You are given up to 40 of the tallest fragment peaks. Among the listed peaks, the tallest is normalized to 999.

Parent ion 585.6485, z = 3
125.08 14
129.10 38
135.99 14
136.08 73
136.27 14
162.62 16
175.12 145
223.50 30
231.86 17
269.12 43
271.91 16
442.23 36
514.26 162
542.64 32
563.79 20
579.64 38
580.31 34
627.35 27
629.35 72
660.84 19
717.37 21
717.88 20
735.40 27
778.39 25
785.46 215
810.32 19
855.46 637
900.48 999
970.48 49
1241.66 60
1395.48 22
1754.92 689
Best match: ERLDLIDDRHGIFR
Confidence in the match: 99%
Calculated mass: 1753.9224 Da; Precursor error: +0.7 ppm; Backbone bonds with an ion: 10 of 13; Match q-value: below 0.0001; From protein: succinate dehydrogenase (sdhB, A0A060HCL0); Species: Nitrososphaera viennensis; Order not shown by the fragments: L3-D4, I6-D7, H10-G11
Interpreted peaks: 175.12 is y1 +R, 629.35 is y5, 785.46 is y6 +R, 900.48 is y7 +D, 735.40 is y12^2+, 542.64 is y13^3+ +R, 514.26 is b4, 627.35 is b5 +L, 855.46 is b7 +ID, 970.48 is b8 +D, 563.79 is b9^2+ +R, 660.84 is b11^2+ +HG, 717.37 is b12^2+ +I, 442.23 is y7-17^2+, 269.12 is b2-17, 579.64 is parent-18^3+, 1754.92 is parent

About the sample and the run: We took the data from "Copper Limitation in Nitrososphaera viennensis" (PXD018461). The specimen is from Nitrososphaera viennensis EN76. Sample conditions: strain: EN76; material: cells; treatment: copper limitation (TETA chelator); time: 13 days; extract: TRIzol protein extract. Cleavage enzyme: trypsin. Data acquired on Q Exactive Plus. Fragment m/z values are singly charged equivalents where a charge could be assigned, and as recorded otherwise.